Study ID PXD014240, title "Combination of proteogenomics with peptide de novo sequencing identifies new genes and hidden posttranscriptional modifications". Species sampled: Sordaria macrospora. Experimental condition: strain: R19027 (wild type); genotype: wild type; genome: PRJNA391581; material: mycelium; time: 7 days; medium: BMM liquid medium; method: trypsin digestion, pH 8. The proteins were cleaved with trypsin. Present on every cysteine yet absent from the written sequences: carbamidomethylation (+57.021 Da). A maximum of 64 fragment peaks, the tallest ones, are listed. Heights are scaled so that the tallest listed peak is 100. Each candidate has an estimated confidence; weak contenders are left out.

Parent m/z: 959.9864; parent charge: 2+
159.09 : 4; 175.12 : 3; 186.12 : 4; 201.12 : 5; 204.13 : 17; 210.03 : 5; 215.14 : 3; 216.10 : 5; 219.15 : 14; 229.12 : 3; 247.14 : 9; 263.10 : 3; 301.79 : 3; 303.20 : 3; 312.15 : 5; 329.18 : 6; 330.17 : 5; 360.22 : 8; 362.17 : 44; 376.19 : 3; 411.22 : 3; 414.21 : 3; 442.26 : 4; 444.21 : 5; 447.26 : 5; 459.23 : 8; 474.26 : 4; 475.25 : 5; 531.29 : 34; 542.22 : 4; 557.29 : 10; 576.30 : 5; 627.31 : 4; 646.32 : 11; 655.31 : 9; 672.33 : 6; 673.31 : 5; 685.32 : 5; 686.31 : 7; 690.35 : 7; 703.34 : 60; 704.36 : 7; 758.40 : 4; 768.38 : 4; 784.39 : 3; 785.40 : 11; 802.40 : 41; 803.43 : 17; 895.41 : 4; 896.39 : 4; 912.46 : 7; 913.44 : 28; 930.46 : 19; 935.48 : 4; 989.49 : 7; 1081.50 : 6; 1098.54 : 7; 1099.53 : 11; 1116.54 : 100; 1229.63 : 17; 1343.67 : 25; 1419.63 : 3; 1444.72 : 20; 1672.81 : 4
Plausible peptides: {"VFDLTNIWQVGDGNGVGK": 0.99}
Mods: none
Chemical formula: C86H131N23O27
Bonds covered: 15 of 17
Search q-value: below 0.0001
Protein: Cytochrome P450 (SMACR_03578, A0A8S9A629)
Protein's organism: Sordaria macrospora
Neutral mass: 1917.958 Da
Fragment assignments: immonium W = 159.09, y2-H2O = 186.12, int(DL-CO) = 201.12, y2 = 204.13, int(LT) = 215.14, int(TN) = 216.10, a2 = 219.15, int(DL) = 229.12, b2 = 247.14, int(FD) = 263.10, y3 = 303.20, int(DLT-H2O) = 312.15, int(LTN) = 329.18, int(DLT) = 330.17, y4 = 360.22, b3 = 362.17, int(FDL) = 376.19, int(LTNI) = 442.26, int(DLTN) = 444.21, a4 = 447.26, y5 = 474.26, b4 = 475.25, y6 = 531.29, b5 = 576.30, y7 = 646.32, y13²⁺ = 672.33, b6-NH3 = 673.31, y8-H2O = 685.32, y8-NH3 = 686.31, b6 = 690.35, y8 = 703.34, y9-H2O = 784.39, y9 = 802.40, b7 = 803.43, y10-H2O = 912.46, y10-NH3 = 913.44, y10 = 930.46, y11-H2O = 1098.54, y11-NH3 = 1099.53, y11 = 1116.54, y12 = 1229.63, y13 = 1343.67, y14 = 1444.72, y16 = 1672.81